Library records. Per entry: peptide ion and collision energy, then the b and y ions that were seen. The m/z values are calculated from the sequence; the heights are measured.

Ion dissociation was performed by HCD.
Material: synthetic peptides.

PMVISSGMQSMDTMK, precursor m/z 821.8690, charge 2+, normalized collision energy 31
147.113 , 0.640 [y1]
229.101 , 1.000 [b2]
278.153 , 0.031 [y2]
328.169 , 0.720 [b3]
379.201 , 0.104 [y3]
420.683 , 0.039 [y7²⁺]
441.253 , 0.092 [b4]
494.228 , 0.143 [y4]
558.230 , 0.014 [y10²⁺]
625.268 , 0.096 [y5]
658.288 , 0.044 [y12²⁺]
672.339 , 0.043 [b7]
712.300 , 0.128 [y6]
803.379 , 0.010 [b8]
840.359 , 0.119 [y7]
931.438 , 0.018 [b9]
971.399 , 0.021 [y8]
1018.470 , 0.003 [b10]
1028.421 , 0.111 [y9]
1115.453 , 0.188 [y10]
1149.510 , 0.003 [b11]
1202.485 , 0.314 [y11]
1264.537 , 0.076 [b12]
1315.569 , 0.202 [y12]
1414.637 , 0.081 [y13]
1545.678 , 0.018 [y14]

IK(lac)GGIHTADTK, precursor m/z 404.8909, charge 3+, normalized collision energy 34
147.113 , 0.396 [y1]
248.160 , 1.000 [y2]
314.207 , 0.162 [b2]
336.669 , 0.056 [y6²⁺]
339.700 , 0.035 [b6²⁺]
363.187 , 0.093 [y3]
371.229 , 0.026 [b3]
390.224 , 0.029 [b7²⁺]
428.250 , 0.159 [b4]
434.225 , 0.104 [y4]
450.233 , 0.052 [y9²⁺]
535.272 , 0.207 [y5]
541.334 , 0.051 [b5]
550.291 , 0.037 [y10²⁺]
672.331 , 0.115 [y6]
785.415 , 0.021 [y7]
842.437 , 0.041 [y8]
899.458 , 0.091 [y9]

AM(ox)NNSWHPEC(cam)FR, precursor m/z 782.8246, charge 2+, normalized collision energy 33
175.119 , 1.000 [y1]
219.080 , 0.396 [b2]
322.187 , 0.269 [y2]
333.123 , 0.252 [b3]
534.198 , 0.222 [b5]
857.336 , 0.372 [b7]